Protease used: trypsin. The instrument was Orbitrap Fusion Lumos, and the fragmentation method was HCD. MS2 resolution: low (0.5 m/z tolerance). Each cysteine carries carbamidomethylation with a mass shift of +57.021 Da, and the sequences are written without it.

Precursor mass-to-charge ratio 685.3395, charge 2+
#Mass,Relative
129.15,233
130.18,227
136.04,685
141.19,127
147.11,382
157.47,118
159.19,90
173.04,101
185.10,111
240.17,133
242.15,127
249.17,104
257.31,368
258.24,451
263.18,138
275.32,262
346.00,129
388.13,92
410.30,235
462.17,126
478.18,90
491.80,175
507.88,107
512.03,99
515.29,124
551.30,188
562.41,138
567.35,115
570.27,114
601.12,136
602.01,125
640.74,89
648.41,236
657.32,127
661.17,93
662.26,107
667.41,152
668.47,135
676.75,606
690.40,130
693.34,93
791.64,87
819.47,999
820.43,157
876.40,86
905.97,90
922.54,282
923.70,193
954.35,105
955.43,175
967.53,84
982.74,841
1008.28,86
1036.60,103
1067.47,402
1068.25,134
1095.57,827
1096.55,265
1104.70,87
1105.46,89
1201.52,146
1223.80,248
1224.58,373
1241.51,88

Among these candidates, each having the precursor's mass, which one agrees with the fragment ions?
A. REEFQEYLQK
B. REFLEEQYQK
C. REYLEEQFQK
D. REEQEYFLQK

A
b and y ion matches: 15 for A, 4 for B, 8 for C and 9 for D.

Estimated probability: 0.99
Ion assignments: a_1 or y_1-18 129.15 | imm. Y 136.04 | y_1 147.11 | y_2-18 257.31 | a_2 258.24 | y_2 275.32 | y_3 388.13 | y_4 551.30 | b_4 562.41 | p-18(2+) 676.75 | b_5 690.40 | b_6 819.47 | b_6 isotope 820.43 | y_7 955.43 | b_7 982.74 | b_8 1095.57 | b_8 isotope 1096.55 | b_9 1223.80